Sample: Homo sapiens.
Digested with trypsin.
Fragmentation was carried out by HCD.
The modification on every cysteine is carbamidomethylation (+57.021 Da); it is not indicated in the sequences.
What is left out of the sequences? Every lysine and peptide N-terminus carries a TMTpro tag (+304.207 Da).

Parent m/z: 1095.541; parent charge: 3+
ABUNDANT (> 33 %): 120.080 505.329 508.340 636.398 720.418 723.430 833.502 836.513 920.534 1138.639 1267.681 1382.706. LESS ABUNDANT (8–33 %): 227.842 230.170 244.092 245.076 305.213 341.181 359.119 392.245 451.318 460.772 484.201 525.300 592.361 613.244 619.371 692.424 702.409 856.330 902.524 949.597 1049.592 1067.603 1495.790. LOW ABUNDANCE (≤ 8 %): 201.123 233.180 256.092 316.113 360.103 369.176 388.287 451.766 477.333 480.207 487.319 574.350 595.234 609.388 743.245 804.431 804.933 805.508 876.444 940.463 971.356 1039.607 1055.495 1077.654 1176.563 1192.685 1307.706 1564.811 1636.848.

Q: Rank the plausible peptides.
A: SISQLSFAEDIS[+79.9663]ADEDDQILSQGK
Estimated probability: 0.99

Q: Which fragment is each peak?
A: imm F at 120.080 | int. IS at 201.123 | int. DQ at 244.092 | int. ED at 245.076 | tag ion at 305.213 | int. AED at 316.113 | int. DDQ at 359.119 | int. DED at 360.103 | b1 at 392.245 | y1 at 451.318 | a2 at 477.333 | b2-H2O at 487.319 | b2 at 505.329 | y2 at 508.340 | b3-H2O at 574.350 | b3 at 592.361 | y3-NH3 at 619.371 | y3 at 636.398 | a4 at 692.424 | b4-H2O at 702.409 | b4 at 720.418 | y4 at 723.430 | a5 at 805.508 | b5 at 833.502 | y5 at 836.513 | b6-H2O at 902.524 | b6 at 920.534 | y6 at 949.597 | a7 at 1039.607 | b7-H2O at 1049.592 | b7 at 1067.603 | y7 at 1077.654 | b8 at 1138.639 | y8 at 1192.685 | b9 at 1267.681 | y9 at 1307.706 | b10 at 1382.706 | b11 at 1495.790 | b12-H3PO4 at 1564.811

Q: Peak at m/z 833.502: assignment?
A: The signal at m/z 833.502 is annotated b5: the first 5 residues (SISQL), charge 1+.

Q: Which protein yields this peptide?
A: Ribosomal RNA processing protein 1 homolog B (RRP1B, Q14684), residues 339 to 362.